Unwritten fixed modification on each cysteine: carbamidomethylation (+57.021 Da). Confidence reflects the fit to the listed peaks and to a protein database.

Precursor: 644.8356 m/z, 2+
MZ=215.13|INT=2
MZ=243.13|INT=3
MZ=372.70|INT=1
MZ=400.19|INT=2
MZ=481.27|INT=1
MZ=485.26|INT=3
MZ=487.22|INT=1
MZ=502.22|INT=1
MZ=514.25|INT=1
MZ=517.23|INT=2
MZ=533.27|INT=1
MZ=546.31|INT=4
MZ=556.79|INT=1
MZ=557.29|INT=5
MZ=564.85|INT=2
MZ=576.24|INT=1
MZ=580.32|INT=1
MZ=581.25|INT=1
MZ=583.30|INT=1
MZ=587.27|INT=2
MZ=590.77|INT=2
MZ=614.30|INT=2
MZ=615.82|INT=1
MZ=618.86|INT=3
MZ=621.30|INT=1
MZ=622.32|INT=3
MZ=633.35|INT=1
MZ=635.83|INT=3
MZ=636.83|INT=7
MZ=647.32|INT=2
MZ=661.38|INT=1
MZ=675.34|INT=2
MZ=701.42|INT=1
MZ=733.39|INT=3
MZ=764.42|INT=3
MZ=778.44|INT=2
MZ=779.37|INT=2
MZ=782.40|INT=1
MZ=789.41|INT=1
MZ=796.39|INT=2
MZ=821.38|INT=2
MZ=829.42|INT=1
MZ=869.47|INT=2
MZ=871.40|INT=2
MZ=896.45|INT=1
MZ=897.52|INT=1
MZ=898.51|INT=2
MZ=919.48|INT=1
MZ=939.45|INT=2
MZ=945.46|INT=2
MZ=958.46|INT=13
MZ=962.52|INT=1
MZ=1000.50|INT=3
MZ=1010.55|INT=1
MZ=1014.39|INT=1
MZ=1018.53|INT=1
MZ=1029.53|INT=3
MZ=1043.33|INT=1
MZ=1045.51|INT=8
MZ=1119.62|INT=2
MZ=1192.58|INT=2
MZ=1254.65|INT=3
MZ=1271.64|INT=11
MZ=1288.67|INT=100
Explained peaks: 557.29 y5, 580.32 y9(2+), 243.13 b2, 546.31 b4, 829.42 b6, 1045.51 b8, 1029.53 y8-NH3, 514.25 b8-H2O(2+), 215.13 a2, 635.83 parent-H2O(2+), 1288.67 parent
Leading candidate: EIFRWPESPK (very likely, 90%)
Modifications: none | Theoretical neutral mass: 1287.6612 Da | Matched intensity: 54% | Bond coverage: 6 of 9 | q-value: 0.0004 | Observed mass: 1287.657 Da

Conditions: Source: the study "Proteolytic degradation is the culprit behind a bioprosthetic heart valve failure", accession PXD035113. The sample under study is from Homo sapiens. Cleaved with trypsin. Instrument used: maXis.